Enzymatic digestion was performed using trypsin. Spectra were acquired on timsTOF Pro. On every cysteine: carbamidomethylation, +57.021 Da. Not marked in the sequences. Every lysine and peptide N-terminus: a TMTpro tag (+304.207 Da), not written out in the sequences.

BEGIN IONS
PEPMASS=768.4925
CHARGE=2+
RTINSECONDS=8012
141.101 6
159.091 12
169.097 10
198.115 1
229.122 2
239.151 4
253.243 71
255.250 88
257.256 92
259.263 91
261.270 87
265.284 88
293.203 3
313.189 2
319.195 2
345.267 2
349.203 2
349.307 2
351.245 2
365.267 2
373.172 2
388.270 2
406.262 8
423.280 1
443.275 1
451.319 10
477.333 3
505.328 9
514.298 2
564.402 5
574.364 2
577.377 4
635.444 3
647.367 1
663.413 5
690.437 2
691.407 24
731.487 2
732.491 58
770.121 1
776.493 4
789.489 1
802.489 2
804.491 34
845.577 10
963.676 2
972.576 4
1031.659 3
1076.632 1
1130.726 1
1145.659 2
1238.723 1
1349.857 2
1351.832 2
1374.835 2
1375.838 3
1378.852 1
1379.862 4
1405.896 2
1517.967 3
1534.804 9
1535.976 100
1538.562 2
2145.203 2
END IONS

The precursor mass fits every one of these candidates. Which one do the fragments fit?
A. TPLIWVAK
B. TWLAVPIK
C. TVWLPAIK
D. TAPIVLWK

C fits best.

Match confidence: very high
Assignments:
- 159.091: Imm-W
- 406.262: b1
- 451.319: y1
- 477.333: a2
- 505.328: b2
- 564.402: y2
- 635.444: y3
- 663.413: a3
- 691.407: b3
- 732.491: y4
- 776.493: a4
- 804.491: b4
- 845.577: y5
- 972.576: b6
- 1031.659: y6
- 1130.726: y7
- 1535.976: precursor